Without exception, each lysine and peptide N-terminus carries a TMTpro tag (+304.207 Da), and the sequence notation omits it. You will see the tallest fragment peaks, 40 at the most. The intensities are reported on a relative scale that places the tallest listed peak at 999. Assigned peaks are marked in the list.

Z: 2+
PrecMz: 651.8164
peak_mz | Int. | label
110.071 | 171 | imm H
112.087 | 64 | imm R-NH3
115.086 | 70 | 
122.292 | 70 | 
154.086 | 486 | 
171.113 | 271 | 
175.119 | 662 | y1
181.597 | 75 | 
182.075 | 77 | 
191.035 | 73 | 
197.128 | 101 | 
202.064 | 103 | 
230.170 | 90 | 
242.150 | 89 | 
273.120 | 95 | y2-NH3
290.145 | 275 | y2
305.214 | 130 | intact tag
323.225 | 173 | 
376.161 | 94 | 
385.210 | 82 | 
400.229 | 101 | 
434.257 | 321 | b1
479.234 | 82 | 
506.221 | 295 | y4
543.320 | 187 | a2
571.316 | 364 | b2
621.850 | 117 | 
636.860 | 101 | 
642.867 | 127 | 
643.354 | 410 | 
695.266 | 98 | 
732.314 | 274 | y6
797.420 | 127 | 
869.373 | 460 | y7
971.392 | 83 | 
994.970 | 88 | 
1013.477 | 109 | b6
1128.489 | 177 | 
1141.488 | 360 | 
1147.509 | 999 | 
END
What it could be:
  EHPESEDR, probability 0.95
Modified residues: only the fixed ones
Calculated monoisotopic mass: 1301.6172 Da
Precursor error: +0.8 ppm
Share of listed intensity explained: 42%
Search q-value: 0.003
Species: Mus musculus
Precursor neutral mass: 1301.618 Da

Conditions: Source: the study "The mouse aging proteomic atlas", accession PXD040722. This one is from Mus musculus. The sample: strain: C57BL/6J; genotype: wild type; mixed in run: ages 6, 15, 24 and 30 months. Peptides were generated by digestion with trypsin. The data come from Orbitrap Fusion Lumos.